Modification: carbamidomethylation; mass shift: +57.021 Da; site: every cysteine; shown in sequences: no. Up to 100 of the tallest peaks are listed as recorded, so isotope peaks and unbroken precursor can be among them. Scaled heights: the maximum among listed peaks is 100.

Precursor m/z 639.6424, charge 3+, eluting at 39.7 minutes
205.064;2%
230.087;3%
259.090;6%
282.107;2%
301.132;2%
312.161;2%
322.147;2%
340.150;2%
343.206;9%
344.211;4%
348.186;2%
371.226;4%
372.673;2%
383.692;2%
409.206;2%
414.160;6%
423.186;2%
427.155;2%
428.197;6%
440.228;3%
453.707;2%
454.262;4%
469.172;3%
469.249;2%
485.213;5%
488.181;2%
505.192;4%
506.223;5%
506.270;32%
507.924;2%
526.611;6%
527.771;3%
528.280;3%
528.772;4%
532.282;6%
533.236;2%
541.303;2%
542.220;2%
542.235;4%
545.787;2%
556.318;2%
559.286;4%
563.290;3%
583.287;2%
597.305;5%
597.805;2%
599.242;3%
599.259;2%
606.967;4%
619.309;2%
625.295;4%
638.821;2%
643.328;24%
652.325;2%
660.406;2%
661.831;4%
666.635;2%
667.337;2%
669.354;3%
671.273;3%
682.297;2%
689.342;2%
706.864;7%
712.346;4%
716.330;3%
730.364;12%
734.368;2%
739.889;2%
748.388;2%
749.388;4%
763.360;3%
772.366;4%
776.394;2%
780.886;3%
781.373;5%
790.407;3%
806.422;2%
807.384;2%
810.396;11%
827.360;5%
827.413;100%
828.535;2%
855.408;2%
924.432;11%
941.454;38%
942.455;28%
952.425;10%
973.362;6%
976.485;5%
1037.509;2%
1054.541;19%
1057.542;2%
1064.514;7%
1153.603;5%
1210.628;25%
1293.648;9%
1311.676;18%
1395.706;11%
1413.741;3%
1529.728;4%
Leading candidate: EEVM[+15.9949]TTGVLNPSHYPAR
Reliability: 99%
Formula: C82H129N23O28S; Precursor error: -2.3 ppm; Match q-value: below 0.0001
Assignments: [(259.090, "b(2)+"), (322.147, "int. PSH"), (340.150, "b(3)-H2O+"), (343.206, "y(3)+"), (344.211, "y(3)+ M+1"), (371.226, "int. TGVL"), (485.213, "int. PSHY"), (505.192, "b(4)+"), (506.270, "y(4)+"), (527.771, "y(9)++"), (597.305, "y(11)-NH3++"), (597.805, "y(11)-NH3++ M+1"), (643.328, "y(5)+"), (706.864, "y(13)++"), (712.346, "y(6)-H2O+"), (730.364, "y(6)+"), (810.396, "y(7)-NH3+"), (827.413, "y(7)+"), (924.432, "y(8)-NH3+"), (941.454, "y(8)+"), (942.455, "y(8)+ M+1"), (1037.509, "y(9)-NH3+"), (1054.541, "y(9)+"), (1153.603, "y(10)+"), (1210.628, "y(11)+"), (1293.648, "y(12)-H2O+"), (1311.676, "y(12)+"), (1395.706, "y(13)-NH3+")]

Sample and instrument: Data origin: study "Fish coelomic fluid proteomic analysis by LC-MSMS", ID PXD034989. The enzyme used for digestion was trypsin. The data come from timsTOF Pro.